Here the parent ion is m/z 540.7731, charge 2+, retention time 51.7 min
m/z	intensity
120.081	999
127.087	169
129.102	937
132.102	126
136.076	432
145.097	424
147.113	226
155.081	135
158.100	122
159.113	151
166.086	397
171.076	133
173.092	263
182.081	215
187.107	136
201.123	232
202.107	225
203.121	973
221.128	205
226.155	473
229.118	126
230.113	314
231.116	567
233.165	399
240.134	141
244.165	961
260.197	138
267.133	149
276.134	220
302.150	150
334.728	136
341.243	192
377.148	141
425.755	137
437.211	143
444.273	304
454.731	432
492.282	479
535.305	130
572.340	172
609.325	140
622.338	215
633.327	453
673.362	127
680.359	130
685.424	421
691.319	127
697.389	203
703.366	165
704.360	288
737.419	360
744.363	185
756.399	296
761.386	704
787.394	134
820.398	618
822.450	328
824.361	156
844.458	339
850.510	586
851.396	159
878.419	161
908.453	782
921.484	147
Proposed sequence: ATFQM[Oxidation]ELPK 0.99
Precursor error: -0.4 ppm
Intensity explained: 39%
Bond coverage: 5 of 8
Identified fragments:
imm F 120.081
y_1-H2O 129.102
a_2 145.097
y_1 147.113
b_2-H2O 155.081
b_2 173.092
y_2-H2O 226.155
y_2 244.165
b_3-H2O 302.150
y_7++ 454.731
y_5 633.327
y_6-CH4SO 697.389
y_6-NH3 744.363
y_6 761.386
y_7-CH4SO 844.458
y_7 908.453

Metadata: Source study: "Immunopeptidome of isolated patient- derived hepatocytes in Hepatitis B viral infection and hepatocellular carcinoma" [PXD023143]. The sample originates from Homo sapiens. Experimental condition: extract: HLA-I bound peptides (immunoprecipitation). Was there a digestion step? No, the peptides were measured without protease treatment. Tandem mass spectra were obtained on Orbitrap Fusion Lumos by means of HCD fragmentation.